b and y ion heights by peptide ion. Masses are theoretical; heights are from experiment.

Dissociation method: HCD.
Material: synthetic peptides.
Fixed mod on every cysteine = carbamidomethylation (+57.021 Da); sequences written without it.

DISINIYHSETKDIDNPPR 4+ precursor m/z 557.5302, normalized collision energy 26
229.1183 17 b2
316.1503 3 b3
369.2245 5 y3
470.2320 1 y12 3+
477.7538 1 y8 2+
483.2674 11 y4
524.5865 2 y13 3+
528.2776 5 y9 2+
562.2812 2 y14 3+
598.2944 5 y5
600.2955 21 y15 3+
636.3149 6 y11 2+
637.3066 1 b11 2+
637.9902 11 y16 3+
667.0009 100 y17 3+
701.3541 2 b12 2+
704.8444 9 y12 2+
711.3784 3 y6
758.8676 4 b13 2+
786.3761 18 y13 2+
826.4053 4 y7
842.9181 6 y14 2+
899.9396 21 y15 2+

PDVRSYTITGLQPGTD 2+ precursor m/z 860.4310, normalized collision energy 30
134.0448 1 y1
235.0925 11 y2
292.1139 6 y3
389.1667 100 y4
468.2565 2 b4
517.2253 3 y5
545.7800 7 b10 2+
602.3220 3 b11 2+
666.3513 2 b12 2+
718.3519 2 b6
819.3995 3 b7
932.4836 7 b8
1033.5312 4 b9
1090.5527 9 b10
1203.6368 14 b11
1331.6954 51 b12

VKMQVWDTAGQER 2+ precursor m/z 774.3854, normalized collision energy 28
175.1190 9 y1
228.1707 32 b2
304.1616 2 y2
359.2112 12 b3
487.2697 12 b4
489.2416 11 y4
560.2787 11 y5
586.3381 21 b5
660.8037 5 y11 2+
661.3264 40 y6
724.8512 32 y12 2+
772.4174 10 b6
776.3533 35 y7
887.4444 10 b7
962.4326 100 y8
1059.5292 5 b9
1061.5011 48 y9
1189.5596 32 y10
1320.6001 57 y11
1373.6519 1 b12